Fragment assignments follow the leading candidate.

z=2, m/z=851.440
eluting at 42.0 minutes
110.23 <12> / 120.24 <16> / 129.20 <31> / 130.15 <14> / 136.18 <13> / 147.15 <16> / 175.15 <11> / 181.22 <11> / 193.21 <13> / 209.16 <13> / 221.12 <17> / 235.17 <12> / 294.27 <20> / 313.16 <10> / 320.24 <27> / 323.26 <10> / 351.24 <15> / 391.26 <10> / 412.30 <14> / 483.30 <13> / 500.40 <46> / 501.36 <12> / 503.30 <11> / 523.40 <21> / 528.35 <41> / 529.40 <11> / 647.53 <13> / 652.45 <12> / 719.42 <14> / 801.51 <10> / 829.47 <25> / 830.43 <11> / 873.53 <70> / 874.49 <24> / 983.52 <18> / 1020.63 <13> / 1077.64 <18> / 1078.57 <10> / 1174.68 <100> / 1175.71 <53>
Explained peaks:
y1 +K	147.15
y2 +F	294.27
y4 +TQ	523.40
y6 +PV	719.42
y8 +PG	873.53
y9 +F	1020.63
y10 +G	1077.64
y11 +P	1174.68
b2 +GY	221.12
b3 +V	320.24
b4 +A	391.26
b5 +H	528.35
b8 +PGF	829.47
b10 +PG	983.52
y1-H2O	129.20
y12-H2O 2+	647.53
a2	193.21
a5	500.40
a8	801.51
imm. H	110.23
imm. F	120.24
imm. Y	136.18
b5 M+1	529.40
b8 M+1	830.43
y8 M+1	874.49
y10 M+1	1078.57
y11 M+1	1175.71
Match: GYVAHPGFPGPVTQFK
Probability correct: 99%
Backbone bonds with an ion: 11 of 15 | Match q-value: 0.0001 | Species: Exaiptasia diaphana | Precursor neutral mass: 1700.865 Da

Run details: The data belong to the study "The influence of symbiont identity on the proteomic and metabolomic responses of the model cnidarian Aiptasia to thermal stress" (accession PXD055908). Organism(s): Exaiptasia diaphana. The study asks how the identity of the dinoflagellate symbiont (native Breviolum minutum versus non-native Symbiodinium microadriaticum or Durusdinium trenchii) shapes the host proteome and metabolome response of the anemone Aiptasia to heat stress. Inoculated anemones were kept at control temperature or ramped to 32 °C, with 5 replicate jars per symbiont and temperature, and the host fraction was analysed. The sample: material: host tissue fraction (symbionts removed). The proteins were cleaved with trypsin. The measurements used Orbitrap Fusion Lumos as the mass spectrometer and HCD for fragmentation. Expect fragment mass errors of up to 0.5 m/z.